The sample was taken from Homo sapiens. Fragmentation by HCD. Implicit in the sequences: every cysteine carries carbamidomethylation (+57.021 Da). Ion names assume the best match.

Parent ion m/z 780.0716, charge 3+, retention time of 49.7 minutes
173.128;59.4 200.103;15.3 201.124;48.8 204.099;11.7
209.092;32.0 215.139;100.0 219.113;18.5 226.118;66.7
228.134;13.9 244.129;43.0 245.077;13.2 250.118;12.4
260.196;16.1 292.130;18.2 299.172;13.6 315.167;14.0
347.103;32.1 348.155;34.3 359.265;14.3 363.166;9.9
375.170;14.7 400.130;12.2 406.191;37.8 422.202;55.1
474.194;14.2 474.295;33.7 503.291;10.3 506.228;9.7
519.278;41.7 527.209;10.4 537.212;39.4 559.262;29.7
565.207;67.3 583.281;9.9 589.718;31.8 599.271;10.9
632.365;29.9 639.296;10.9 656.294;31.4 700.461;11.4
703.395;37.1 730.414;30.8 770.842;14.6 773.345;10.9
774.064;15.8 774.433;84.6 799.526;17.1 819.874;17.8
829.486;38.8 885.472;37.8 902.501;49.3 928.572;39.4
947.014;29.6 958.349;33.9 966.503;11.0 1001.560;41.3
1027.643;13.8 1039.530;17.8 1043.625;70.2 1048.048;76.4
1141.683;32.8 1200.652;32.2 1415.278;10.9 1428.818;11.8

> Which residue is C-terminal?
K, lysine.

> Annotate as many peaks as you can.
260.196 (y2) | 359.265 (y3) | 474.295 (y4) | 700.461 (y6) | 799.526 (y7) | 928.572 (y8) | 1027.643 (y9) | 1141.683 (y10) | 1428.818 (y12) | 947.014 (y17^2) | 1048.048 (y19^2) | 244.129 (b2) | 773.345 (b8) | 506.228 (b10^2) | 599.271 (b11^2) | 656.294 (b12^2) | 819.874 (b15^2) | 774.433 (y13-H2O^2) | 1039.530 (y19-NH3^2) | 226.118 (b2-H2O) | 774.064 (prec-H2O^3)

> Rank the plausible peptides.
DKSDGAQAHTWNVEVLIDVLK
How sure: 0.99